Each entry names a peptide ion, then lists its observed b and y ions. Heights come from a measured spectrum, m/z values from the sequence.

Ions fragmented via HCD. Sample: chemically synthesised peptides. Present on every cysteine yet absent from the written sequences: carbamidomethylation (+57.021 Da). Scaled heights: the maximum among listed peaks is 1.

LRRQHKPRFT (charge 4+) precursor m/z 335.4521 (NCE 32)
120.066:0.04 y1
213.650:0.11 b3^2
260.648:0.09 y4^2
267.134:0.04 y2
273.840:0.33 b6^3
277.680:0.14 b4^2
346.209:0.31 b5^2
358.225:0.05 b8^3
410.257:0.13 b6^2
423.235:0.11 y3
426.294:0.07 b3
520.288:1.00 y4
554.352:0.09 b4

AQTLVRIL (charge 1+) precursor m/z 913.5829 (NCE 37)
200.103:0.79 b2
245.186:0.06 y2
301.151:1.00 b3
401.287:0.15 y3
414.235:0.28 b4
500.355:0.08 y4
513.303:0.11 b5
669.404:0.49 b6
714.487:0.06 y6
782.488:0.07 b7

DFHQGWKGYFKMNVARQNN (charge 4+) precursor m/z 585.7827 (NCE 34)
133.061:0.77 y1
247.104:0.09 y2
263.103:0.14 b2
351.188:0.02 y6^2
386.164:0.02 b6^2
400.162:0.74 b3
408.210:0.02 y7^2
450.212:0.04 b7^2
465.560:0.02 b11^3
473.730:0.02 y8^2
478.722:0.06 b8^2
481.238:0.16 y12^3
523.937:0.09 y13^3
528.220:0.29 b4
531.263:0.32 y4
537.777:0.20 y9^2
585.242:0.53 b5
585.963:0.71 y14^3
602.300:1.00 y5
604.970:0.06 y15^3
611.311:0.18 y10^2
633.788:0.09 b10^2
647.656:0.06 y16^3
655.990:0.04 b16^3
693.343:0.28 y17^3
697.836:0.08 b11^2
698.676:0.04 b17^3
701.369:0.32 y6
721.354:0.41 y12^2
736.690:0.05 b18^3
742.366:0.03 y18^3
763.356:0.09 b12^2
771.321:0.20 b6
815.412:0.40 y7
899.416:0.04 b7
906.952:0.07 y15^2
946.452:0.24 y8
956.437:0.02 b8
1074.547:0.04 y9

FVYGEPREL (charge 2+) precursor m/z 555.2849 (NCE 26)
132.102:0.01 y1
247.144:0.29 b2
322.174:0.01 y5^2
410.207:0.02 b3
417.246:0.01 y3
432.217:0.13 y7^2
467.229:0.01 b4
481.751:0.01 y8^2
489.738:0.01 b8^2
514.298:0.23 y4
596.271:0.01 b5
643.341:0.05 y5
700.362:0.29 y6
863.426:1.00 y7
962.494:0.04 y8

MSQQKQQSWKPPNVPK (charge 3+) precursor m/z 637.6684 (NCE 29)
147.113:0.21 y1
219.080:0.08 b2
244.166:0.77 y2
326.195:0.09 y6^2
343.234:0.04 y3
347.138:0.05 b3
475.197:0.10 b4
554.330:0.06 y5
590.827:0.05 y10^2
630.811:0.04 b10^2
651.382:1.00 y6
654.857:0.07 y11^2
679.338:0.07 b11^2
718.904:0.18 y12^2
731.350:0.08 b6
779.477:0.11 y7
782.933:0.10 y13^2
784.886:0.16 b13^2
834.420:0.30 b14^2
846.963:0.10 y14^2
859.409:0.08 b7
882.946:0.04 b15^2
890.479:0.28 y15^2
946.441:0.07 b8
965.557:0.05 y8
1132.520:0.10 b9
1260.615:0.07 b10

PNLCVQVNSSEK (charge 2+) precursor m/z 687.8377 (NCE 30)
147.113:0.30 y1
212.103:1.00 b2
276.155:0.05 y2
325.187:0.43 b3
363.187:0.10 y3
450.219:0.16 y4
485.218:0.18 b4
564.262:0.32 y5
584.286:0.09 b5
663.331:0.27 y6
712.345:0.15 b6
791.389:0.43 y7
890.458:0.40 y8
1050.488:0.57 y9
1163.573:0.39 y10
1277.615:0.16 y11

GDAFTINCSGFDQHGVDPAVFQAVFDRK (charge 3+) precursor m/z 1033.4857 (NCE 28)
147.113:0.10 y1
173.056:0.07 b2
244.093:0.45 b3
303.214:0.31 y2
391.161:0.11 b4
492.209:0.27 b5
565.309:0.22 y4
605.293:0.09 b6
639.354:0.29 y11^2
664.378:0.16 y5
735.415:0.20 y6
863.473:0.18 y7
964.984:0.09 y17^2
1010.542:0.39 y8
1067.029:0.16 y19^2
1110.545:0.18 y20^2
1190.561:0.26 y21^2
1247.582:0.44 y22^2
1277.700:1.00 y11
1304.124:0.21 y23^2
1354.648:0.29 y24^2
1392.727:0.14 y12
1548.817:0.14 y14

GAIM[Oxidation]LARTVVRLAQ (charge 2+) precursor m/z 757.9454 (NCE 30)
129.066:0.07 b2
147.076:1.00 y1
218.114:0.18 y2
242.150:0.18 b3
389.185:0.07 b4
487.299:0.06 y4
502.269:0.06 b5
563.856:0.04 y10^2
586.367:0.04 y5
592.850:0.12 b11^2
649.392:0.03 b12^2
684.911:0.25 b13^2
685.436:0.19 y6
693.916:0.26 y12^2
729.408:0.09 b7
786.483:0.10 y7
929.524:0.08 b9

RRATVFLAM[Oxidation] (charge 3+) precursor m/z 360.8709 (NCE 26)
166.053:0.49 y1
237.090:0.11 y2
243.151:0.01 b4^2
292.685:0.05 b5^2
366.219:0.49 b6^2
422.761:1.00 b7^2
458.280:0.99 b8^2
584.363:0.01 b5
731.431:0.09 b6
844.515:0.05 b7

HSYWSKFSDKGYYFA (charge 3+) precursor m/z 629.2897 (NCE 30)
225.098:0.69 b2
237.123:1.00 y2
388.162:0.32 b3
400.187:0.06 y3
468.722:0.14 b7^2
569.751:0.10 b9^2
574.241:0.16 b4
633.799:0.11 b10^2
661.273:0.26 b5
662.309:0.14 b11^2
743.841:0.35 b12^2
789.368:0.28 b6
825.373:0.55 b13^2
831.385:0.07 y13^2
863.393:0.09 y7
898.907:0.11 b14^2
950.425:0.14 y8
1097.494:0.25 y9

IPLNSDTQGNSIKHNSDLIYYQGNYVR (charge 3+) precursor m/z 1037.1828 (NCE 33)
175.119:0.38 y1
211.144:0.91 b2
274.187:0.08 y2
324.228:0.12 b3
437.251:0.05 y3
438.271:0.11 b4
551.294:0.04 y4
608.315:0.33 y5
640.330:0.08 b6
736.374:0.39 y6
745.867:0.03 y12^2
869.436:0.03 b8
871.418:0.13 y14^2
899.437:0.59 y7
911.440:0.07 b17^2
935.466:0.11 y15^2
967.982:0.02 b18^2
992.008:0.03 y16^2
1062.500:1.00 y8
1121.056:0.07 y19^2
1127.533:0.05 b11
1175.584:0.41 y9
1235.609:0.06 y21^2
1288.668:0.38 y10
1293.123:0.03 y22^2
1336.639:0.04 y23^2
1337.149:0.17 b24^2
1393.660:0.08 y24^2
1403.695:0.15 y11
1490.727:0.24 y12
1604.770:0.33 y13
1741.829:0.22 y14
1869.924:0.05 y15

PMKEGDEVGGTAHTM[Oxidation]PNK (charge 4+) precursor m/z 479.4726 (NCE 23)
147.113:0.04 y1
229.101:0.03 b2
329.647:0.11 b6^2
358.208:0.04 y3
372.179:0.04 y6^2
376.854:0.05 y11^3
394.168:0.12 b7^2
407.697:0.03 y7^2
437.200:0.11 b13^3
443.702:0.32 b8^2
458.210:0.06 y13^3
458.221:0.06 y8^2
486.732:0.08 y9^2
505.244:0.04 y4
515.243:1.00 y10^2
519.894:0.05 b15^3
562.930:0.21 y16^3
564.777:0.18 y11^2
590.259:0.05 b17^3
606.292:0.11 y5
606.610:0.34 y17^3
629.298:0.08 y12^2
787.329:0.09 b7

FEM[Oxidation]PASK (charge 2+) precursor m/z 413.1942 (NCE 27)
147.113:0.92 y1
234.145:0.34 y2
277.118:0.49 b2
305.182:0.15 y3
402.235:1.00 y4
424.154:0.06 b3
549.270:0.94 y5
678.313:0.71 y6

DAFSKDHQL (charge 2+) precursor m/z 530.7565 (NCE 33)
132.102:0.09 y1
187.071:0.49 b2
260.160:0.18 y2
334.140:0.19 b3
364.190:0.11 y6^2
397.219:0.23 y3
401.180:0.18 b7^2
421.172:0.05 b4
437.725:0.56 y7^2
465.209:0.45 b8^2
473.243:0.16 y8^2
512.246:0.23 y4
640.341:0.29 y5
664.294:0.15 b6
727.373:1.00 y6
801.353:0.49 b7
874.442:0.50 y7